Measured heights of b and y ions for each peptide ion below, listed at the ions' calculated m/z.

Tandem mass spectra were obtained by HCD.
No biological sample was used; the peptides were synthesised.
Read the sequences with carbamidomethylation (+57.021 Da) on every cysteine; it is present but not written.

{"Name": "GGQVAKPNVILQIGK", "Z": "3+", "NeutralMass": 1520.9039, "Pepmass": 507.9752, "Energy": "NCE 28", "mz_array": [115.050,147.113,204.134,243.109,279.684,317.218,336.226,342.177,413.214,426.240,445.277,491.308,541.309,555.356,558.361,590.874,640.408,671.445,704.438,752.405,770.513,851.473,884.556,964.557,981.609], "intensity_array": [17,3,11,46,3,13,4,8,4,3,11,34,1,29,58,73,100,32,6,10,5,17,4,4,54], "annotation": ["b2","y1","y2","b3","y5^2","y3","y6^2","b4","b5","b9^2","y4","y9^2","b6","y10^2","y5","y11^2","y12^2","y6","y13^2","b8","y7","b9","y8","b10","y9"]}

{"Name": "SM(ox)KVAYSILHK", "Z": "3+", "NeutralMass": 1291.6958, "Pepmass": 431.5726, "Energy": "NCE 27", "mz_array": [147.113,199.132,235.075,255.674,267.141,284.172,299.190,348.673,363.170,380.721,392.189,397.256,416.240,462.238,465.774,505.273,510.340,529.821,533.275,573.802,597.372,603.339,696.339,760.435,783.371,831.472,896.455,930.541,1009.539], "intensity_array": [13,3,13,9,5,38,19,6,7,18,4,65,3,15,6,4,39,39,40,4,100,10,11,24,15,16,3,8,2], "annotation": ["y1","y3^2","b2","y4^2","b5^2","y2","y5^2","b6^2","b3","y6^2","b7^2","y3","y7^2","b4","y8^2","b9^2","y4","y9^2","b5","b10^2","y5","y10^2","b6","y6","b7","y7","b8","y8","b9"]}

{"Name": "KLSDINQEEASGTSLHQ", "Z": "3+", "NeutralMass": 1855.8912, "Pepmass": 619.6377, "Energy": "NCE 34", "mz_array": [147.076,242.186,284.135,293.153,329.218,336.190,397.219,400.219,444.245,464.740,484.251,557.329,585.299,642.321,671.372,729.353,799.431,800.390,928.473,929.432,1057.516,1058.475,1128.553], "intensity_array": [100,16,97,4,9,16,15,12,46,18,26,58,19,56,38,69,41,58,33,28,15,12,6], "annotation": ["y1","b2","y2","y5^2","b3","b6^2","y3","b7^2","b4","b8^2","y4","b5","y5","y6","b6","y7","b7","y8","b8","y9","b9","y10","b10"]}

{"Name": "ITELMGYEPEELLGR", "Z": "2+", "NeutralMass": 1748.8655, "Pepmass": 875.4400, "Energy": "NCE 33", "mz_array": [175.119,215.139,232.140,344.182,345.224,407.227,457.266,458.309,587.351,588.306,716.394,813.446,942.489,1105.552,1162.574,1293.614,1406.698,1535.741,1636.789], "intensity_array": [5,17,8,44,5,1,11,8,8,1,2,71,29,24,100,49,13,6,1], "annotation": ["y1","b2","y2","b3","y3","y7^2","b4","y4","y5","b5","y6","y7","y8","y9","y10","y11","y12","y13","y14"]}

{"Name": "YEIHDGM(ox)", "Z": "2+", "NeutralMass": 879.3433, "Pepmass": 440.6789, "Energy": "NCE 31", "mz_array": [166.053,223.075,293.113,338.102,475.161,588.245,717.287], "intensity_array": [30,12,38,22,100,85,63], "annotation": ["y1","y2","b2","y3","y4","y5","y6"]}

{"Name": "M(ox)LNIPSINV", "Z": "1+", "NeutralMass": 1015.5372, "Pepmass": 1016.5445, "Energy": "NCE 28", "mz_array": [232.129,261.127,345.213,375.170,432.245,488.254,529.298,585.307,642.382,672.339,785.423,899.466], "intensity_array": [2,24,4,28,1,34,100,2,8,4,7,2], "annotation": ["y2","b2","y3","b3","y4","b4","y5","b5","y6","b6","b7","b8"]}

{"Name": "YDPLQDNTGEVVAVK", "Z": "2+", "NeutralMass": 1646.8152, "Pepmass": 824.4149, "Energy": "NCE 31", "mz_array": [147.113,246.181,279.098,317.218,376.150,416.287,489.234,515.355,580.301,617.293,644.398,685.370,701.419,742.883,802.467,916.510,1031.537,1133.475,1159.595,1232.543,1272.679,1369.732], "intensity_array": [43,23,24,48,19,27,7,15,8,6,6,100,25,5,19,33,77,6,73,4,22,12], "annotation": ["y1","y2","b2","y3","b3","y4","b4","y5","y11^2","b5","y6","y13^2","y7","y14^2","y8","y9","y10","b10","y11","b11","y12","y13"]}

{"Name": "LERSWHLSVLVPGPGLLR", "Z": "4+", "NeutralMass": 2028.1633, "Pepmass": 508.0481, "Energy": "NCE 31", "mz_array": [175.119,278.184,288.203,306.695,355.221,401.287,405.206,458.309,461.748,505.264,554.799,555.361,596.353,611.341,612.383,639.367,660.875,672.346,709.436,737.912,809.405,922.489,1009.521,1108.590,1221.674], "intensity_array": [12,66,14,1,88,8,27,43,38,100,93,55,1,85,85,3,15,3,74,3,12,4,1,4,3], "annotation": ["y1","y5^2","y2","y6^2","y7^2","y3","b6^2","y4","b7^2","b8^2","b9^2","y5","y16^3","b10^2","y6","y17^3","b11^2","b5","y7","b13^2","b6","b7","b8","b9","b10"]}

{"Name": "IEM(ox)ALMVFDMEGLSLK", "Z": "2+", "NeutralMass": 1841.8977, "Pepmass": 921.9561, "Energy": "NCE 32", "mz_array": [147.113,243.134,260.197,347.229,390.169,460.313,461.206,517.334,574.291,646.377,705.331,777.417,804.399,892.444,951.468,1039.513,1138.581,1269.622,1382.706,1453.743,1600.778], "intensity_array": [12,31,7,30,46,8,58,34,21,14,13,28,5,36,2,85,81,100,30,21,4], "annotation": ["y1","b2","y2","y3","b3","y4","b4","y5","b5","y6","b6","y7","b7","y8","b8","y9","y10","y11","y12","y13","y14"]}

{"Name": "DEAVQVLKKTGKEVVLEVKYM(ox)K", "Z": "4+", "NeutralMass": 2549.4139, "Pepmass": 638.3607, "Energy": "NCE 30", "mz_array": [147.113,245.077,294.148,316.114,342.691,407.212,415.182,457.212,463.754,513.289,585.307,599.350,637.045,649.377,670.067,684.375,712.754,713.899,719.902,745.776,763.433,769.455,812.967,813.417,834.474,926.502,934.030,1025.570], "intensity_array": [31,100,4,54,19,4,12,19,4,4,19,4,8,8,23,23,46,4,8,50,15,88,12,23,15,23,8,8], "annotation": ["y1","b2","y2","b3","y5^2","y6^2","b4","y3","y7^2","y8^2","y4","y15^3","y16^3","b12^2","y17^3","y5","y18^3","b13^2","y12^2","y19^3","b14^2","y20^3","b15^2","y6","y14^2","y7","b17^2","y8"]}